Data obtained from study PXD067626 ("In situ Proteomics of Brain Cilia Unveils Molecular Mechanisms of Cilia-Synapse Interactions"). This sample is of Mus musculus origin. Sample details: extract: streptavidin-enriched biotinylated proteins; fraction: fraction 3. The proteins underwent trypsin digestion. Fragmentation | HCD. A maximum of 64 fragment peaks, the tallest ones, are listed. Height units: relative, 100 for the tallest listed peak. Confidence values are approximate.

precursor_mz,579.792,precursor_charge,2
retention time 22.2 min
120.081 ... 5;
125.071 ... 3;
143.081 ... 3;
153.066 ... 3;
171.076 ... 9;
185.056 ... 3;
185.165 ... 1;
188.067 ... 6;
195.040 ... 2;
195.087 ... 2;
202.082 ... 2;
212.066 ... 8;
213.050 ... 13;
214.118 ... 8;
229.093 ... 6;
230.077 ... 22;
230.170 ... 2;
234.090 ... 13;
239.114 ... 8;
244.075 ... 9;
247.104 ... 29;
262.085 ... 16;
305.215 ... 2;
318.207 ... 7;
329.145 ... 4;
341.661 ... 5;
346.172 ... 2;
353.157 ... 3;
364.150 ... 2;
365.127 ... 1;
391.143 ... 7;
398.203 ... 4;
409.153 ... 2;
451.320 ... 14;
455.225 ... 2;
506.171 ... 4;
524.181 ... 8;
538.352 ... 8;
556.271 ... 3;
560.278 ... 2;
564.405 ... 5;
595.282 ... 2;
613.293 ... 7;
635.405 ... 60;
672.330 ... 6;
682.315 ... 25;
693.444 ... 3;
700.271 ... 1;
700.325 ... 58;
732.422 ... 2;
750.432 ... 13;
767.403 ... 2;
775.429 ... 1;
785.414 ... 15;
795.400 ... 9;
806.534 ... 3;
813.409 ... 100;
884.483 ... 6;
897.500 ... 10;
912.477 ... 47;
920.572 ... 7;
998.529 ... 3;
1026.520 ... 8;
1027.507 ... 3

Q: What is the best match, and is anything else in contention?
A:
  C[Carbamidomethyl]TFDPSK[TMTpro] - 99%

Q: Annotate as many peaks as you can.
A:
mz,ion
120.081,immonium F
234.090,a2
244.075,b2-H2O
262.085,b2
305.215,intact tag
364.150,int. TFD
391.143,b3-H2O
409.153,b3
451.320,y1
506.171,b4-H2O
524.181,b4
538.352,y2
635.405,y3
732.422,y4-H2O
750.432,y4
897.500,y5